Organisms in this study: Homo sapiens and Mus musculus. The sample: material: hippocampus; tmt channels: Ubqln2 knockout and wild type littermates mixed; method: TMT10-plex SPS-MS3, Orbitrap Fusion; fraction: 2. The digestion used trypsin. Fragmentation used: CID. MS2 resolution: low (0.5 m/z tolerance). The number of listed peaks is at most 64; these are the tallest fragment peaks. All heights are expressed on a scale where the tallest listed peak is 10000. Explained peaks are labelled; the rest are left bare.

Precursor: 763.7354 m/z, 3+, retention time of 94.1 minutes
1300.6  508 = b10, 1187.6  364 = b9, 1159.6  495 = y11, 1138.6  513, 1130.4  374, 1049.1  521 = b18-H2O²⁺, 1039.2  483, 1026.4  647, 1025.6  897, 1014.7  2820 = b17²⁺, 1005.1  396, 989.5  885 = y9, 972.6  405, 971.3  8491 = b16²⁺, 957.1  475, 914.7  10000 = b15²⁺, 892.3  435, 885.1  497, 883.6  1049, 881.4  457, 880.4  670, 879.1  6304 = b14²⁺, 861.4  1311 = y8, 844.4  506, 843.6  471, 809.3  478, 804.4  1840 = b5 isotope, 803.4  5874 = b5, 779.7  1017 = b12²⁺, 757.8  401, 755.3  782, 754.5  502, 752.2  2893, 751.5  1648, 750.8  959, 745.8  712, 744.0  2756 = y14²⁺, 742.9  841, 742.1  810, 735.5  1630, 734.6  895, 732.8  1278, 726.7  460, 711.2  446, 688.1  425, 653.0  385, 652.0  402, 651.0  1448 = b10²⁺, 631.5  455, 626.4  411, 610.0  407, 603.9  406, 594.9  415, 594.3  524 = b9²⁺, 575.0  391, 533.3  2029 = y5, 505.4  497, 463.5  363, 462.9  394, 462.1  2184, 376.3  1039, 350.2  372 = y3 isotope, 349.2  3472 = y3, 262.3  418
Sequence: [TMT6plex]-LMETVPTEGIQEQAALSSR
How sure: 99%
Alternatives: none
Modifications: a TMT 6/10/11-plex tag on the N-terminus | Chemical formula: C94[13C]4H166N25[15N]O34S | Error: -1.8 ppm | Backbone bonds with an ion: 10 of 18 | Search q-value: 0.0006 | Source protein: Family with sequence similarity 217, member B (Fam217b, A2AJW5) | Residues: 57-75 | Species: Mus musculus | Residues the ladder does not order: L1-V5, P6-E8, Q13-A14, S18-R19